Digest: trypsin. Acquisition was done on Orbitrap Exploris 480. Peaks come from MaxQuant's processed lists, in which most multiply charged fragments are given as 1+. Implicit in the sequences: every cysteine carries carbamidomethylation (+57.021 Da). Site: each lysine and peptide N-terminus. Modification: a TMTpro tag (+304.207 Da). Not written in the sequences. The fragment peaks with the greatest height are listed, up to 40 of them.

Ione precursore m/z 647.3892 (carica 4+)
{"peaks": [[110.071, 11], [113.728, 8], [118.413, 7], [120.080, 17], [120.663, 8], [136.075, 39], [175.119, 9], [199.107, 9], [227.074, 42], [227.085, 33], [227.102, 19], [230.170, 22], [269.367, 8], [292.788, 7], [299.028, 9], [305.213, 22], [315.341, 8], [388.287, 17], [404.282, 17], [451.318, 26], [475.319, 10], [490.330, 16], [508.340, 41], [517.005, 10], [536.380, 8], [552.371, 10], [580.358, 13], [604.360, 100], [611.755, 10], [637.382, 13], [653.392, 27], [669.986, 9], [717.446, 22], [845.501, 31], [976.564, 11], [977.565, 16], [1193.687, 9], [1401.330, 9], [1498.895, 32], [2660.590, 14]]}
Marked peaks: 136.075 Imm-Y; 199.107 int(PE-CO); 227.102 int(PE); 305.213 intact tag; 404.282 b1; 451.318 y1; 475.319 b2; 490.330 y2-H2O; 508.340 y2; 604.360 b3; 637.382 y3; 653.392 int(YGK); 717.446 b4; 845.501 b5; 976.564 y6
Sequence: VAELQYGKLPELEGK
Confidence: almost certain, 99%
Modified residues: only the fixed ones; Formula: C100[13C]21H199N21[15N]6O33; Precursor mass error: +1.0 ppm; Cleavages seen: 9 of 14; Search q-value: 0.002; Precursor neutral mass: 2585.528 Da; Stretches of unproven order: Y6-L9, P10-L12